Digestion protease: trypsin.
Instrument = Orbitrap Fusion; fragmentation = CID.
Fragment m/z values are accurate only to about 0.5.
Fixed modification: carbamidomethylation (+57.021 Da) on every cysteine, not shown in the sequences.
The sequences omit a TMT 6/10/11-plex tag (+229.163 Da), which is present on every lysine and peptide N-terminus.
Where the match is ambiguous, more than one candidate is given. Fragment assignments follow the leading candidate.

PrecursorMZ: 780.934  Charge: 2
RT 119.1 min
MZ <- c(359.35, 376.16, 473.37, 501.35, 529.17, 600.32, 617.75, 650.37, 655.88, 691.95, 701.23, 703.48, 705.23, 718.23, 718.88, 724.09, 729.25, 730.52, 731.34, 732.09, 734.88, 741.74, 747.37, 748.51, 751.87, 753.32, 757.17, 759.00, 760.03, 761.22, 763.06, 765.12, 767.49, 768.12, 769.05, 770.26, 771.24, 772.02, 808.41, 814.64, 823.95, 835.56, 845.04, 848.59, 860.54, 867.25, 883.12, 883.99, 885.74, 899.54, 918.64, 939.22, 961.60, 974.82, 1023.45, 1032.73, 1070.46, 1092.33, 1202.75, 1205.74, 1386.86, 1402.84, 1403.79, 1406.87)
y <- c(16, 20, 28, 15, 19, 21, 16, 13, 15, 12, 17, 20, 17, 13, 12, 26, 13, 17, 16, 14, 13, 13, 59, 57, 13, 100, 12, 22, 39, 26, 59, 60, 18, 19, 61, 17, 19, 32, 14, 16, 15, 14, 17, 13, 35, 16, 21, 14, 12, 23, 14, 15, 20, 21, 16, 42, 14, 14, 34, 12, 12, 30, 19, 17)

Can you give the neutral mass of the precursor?
1559.853 Da = 2 × (m/z − 1.00728).

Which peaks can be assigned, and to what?
701.23: y5
814.64: y6
961.60: y7
1032.73: y8
1202.75: y10
359.35: b1
529.17: b3
600.32: b4
747.37: b5
860.54: b6
1023.45: b7
1386.86: b10
1205.74: b9-H2O
501.35: a3
772.02: p-H2O^2+

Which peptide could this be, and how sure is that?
{"EGIAFLYSLYR": "secure"}

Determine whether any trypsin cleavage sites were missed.
Count: 0.

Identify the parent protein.
DNA excision repair protein ERCC-6-like (ERCC6L, Q2NKX8), residues 102 to 112.